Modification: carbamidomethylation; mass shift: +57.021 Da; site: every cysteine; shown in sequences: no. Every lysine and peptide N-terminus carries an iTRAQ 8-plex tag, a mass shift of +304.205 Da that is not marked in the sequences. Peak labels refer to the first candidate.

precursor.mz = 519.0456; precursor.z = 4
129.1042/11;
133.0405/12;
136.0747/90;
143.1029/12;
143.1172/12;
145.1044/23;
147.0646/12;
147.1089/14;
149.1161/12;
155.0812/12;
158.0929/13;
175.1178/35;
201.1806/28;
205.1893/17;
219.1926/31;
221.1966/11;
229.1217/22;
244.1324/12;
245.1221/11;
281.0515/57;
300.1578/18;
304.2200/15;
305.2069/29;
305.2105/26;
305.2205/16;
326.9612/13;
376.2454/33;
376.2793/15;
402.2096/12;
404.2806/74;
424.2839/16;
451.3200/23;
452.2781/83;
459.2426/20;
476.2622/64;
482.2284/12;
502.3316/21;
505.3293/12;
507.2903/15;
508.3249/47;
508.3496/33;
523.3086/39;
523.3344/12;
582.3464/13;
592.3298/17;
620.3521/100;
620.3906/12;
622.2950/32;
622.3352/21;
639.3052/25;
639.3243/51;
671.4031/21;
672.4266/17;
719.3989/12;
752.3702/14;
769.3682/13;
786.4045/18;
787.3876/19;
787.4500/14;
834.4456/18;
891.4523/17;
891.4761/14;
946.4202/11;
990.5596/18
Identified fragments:
  136.0747 immonium Y
  300.1578 int LDA
  305.2105 tag ion
  376.2793 a1
  404.2806 b1
  451.3200 y1
  505.3293 b2
  508.3496 y2
  620.3521 b3
  671.4031 y3
  834.4456 b5
  891.4761 b6
  990.5596 b7
Rank 1: VTDVDGVLDALYGK
Confidence: 0.99
Modified residues: only the fixed ones | Mass error: -3.9 ppm | Explained intensity: 29% | Bonds covered: 9 of 13 | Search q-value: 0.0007 | Protein: PYD and CARD domain containing (PYCARD, A0ABI7YZT8) | Protein positions: 126-139

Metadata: Taxonomy: Felis catus. Experimental condition: time: 7 days post-infection. The protease here was trypsin. Spectra from TripleTOF 5600.